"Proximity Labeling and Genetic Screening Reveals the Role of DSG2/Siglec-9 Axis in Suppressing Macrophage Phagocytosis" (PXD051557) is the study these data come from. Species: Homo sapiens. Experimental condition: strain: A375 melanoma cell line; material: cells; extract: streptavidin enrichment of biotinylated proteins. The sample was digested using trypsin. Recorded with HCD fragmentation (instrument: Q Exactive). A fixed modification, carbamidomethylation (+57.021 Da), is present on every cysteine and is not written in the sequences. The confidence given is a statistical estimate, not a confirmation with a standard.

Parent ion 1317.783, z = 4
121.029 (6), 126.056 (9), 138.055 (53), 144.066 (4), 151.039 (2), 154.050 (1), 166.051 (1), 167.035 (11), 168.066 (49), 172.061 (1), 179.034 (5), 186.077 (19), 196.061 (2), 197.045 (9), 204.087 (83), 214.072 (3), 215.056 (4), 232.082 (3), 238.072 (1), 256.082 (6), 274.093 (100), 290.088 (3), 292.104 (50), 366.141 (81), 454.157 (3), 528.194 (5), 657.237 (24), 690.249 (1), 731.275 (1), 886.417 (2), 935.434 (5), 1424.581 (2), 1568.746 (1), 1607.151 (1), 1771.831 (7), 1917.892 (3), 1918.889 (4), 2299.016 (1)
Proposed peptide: not identified
Neutral mass: 5267.103 Da